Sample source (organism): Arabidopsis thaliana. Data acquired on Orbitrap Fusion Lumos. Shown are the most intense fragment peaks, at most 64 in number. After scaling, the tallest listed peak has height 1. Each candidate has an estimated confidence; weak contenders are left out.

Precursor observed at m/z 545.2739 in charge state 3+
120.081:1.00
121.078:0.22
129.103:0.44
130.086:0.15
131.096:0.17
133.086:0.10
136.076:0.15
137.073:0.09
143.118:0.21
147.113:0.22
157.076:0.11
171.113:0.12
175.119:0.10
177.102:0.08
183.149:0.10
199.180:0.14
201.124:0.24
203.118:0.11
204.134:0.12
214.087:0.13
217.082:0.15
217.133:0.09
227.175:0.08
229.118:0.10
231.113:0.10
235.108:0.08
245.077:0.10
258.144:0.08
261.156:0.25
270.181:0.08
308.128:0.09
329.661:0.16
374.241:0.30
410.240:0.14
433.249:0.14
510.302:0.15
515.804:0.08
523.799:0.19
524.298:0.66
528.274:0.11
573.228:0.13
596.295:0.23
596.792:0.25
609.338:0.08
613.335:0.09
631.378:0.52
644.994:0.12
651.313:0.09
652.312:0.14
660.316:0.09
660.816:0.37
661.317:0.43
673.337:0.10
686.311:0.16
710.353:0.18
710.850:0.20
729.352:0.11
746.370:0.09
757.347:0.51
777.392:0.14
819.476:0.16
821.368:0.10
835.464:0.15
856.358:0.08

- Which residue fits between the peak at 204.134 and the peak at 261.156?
  The difference is 57.022, which corresponds to glycine (G), residue mass 57.021.

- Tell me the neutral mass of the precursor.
  Computed: 1632.800 Da. Method: (m/z − 1.00728) × 3.

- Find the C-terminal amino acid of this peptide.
  Lysine, symbol K.

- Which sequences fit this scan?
  FM(+15.99)NKDFGFSGILGGK
ID confidence: secure
Runners-up: -

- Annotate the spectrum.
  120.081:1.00 [immonium F]
121.078:0.22 [unknown]
129.103:0.44 [y_1-H2O]
130.086:0.15 [y_1-NH3]
131.096:0.17 [unknown]
133.086:0.10 [unknown]
136.076:0.15 [unknown]
137.073:0.09 [unknown]
143.118:0.21 [unknown]
147.113:0.22 [y_1]
157.076:0.11 [unknown]
171.113:0.12 [unknown]
175.119:0.10 [unknown]
177.102:0.08 [unknown]
183.149:0.10 [unknown]
199.180:0.14 [unknown]
201.124:0.24 [unknown]
203.118:0.11 [unknown]
204.134:0.12 [y_2]
214.087:0.13 [unknown]
217.082:0.15 [unknown]
217.133:0.09 [unknown]
227.175:0.08 [unknown]
229.118:0.10 [unknown]
231.113:0.10 [b_2-CH4SO]
235.108:0.08 [unknown]
245.077:0.10 [unknown]
258.144:0.08 [int. SGI]
261.156:0.25 [y_3]
270.181:0.08 [unknown]
308.128:0.09 [unknown]
329.661:0.16 [unknown]
374.241:0.30 [y_4]
410.240:0.14 [unknown]
433.249:0.14 [unknown]
510.302:0.15 [unknown]
515.804:0.08 [unknown]
523.799:0.19 [unknown]
524.298:0.66 [unknown]
528.274:0.11 [unknown]
573.228:0.13 [unknown]
596.295:0.23 [unknown]
596.792:0.25 [unknown]
609.338:0.08 [unknown]
613.335:0.09 [y_12 2+]
631.378:0.52 [y_7]
644.994:0.12 [unknown]
651.313:0.09 [unknown]
652.312:0.14 [unknown]
660.316:0.09 [unknown]
660.816:0.37 [unknown]
661.317:0.43 [unknown]
673.337:0.10 [unknown]
686.311:0.16 [unknown]
710.353:0.18 [unknown]
710.850:0.20 [unknown]
729.352:0.11 [unknown]
746.370:0.09 [unknown]
757.347:0.51 [unknown]
777.392:0.14 [unknown]
819.476:0.16 [unknown]
821.368:0.10 [unknown]
835.464:0.15 [y_9]
856.358:0.08 [unknown]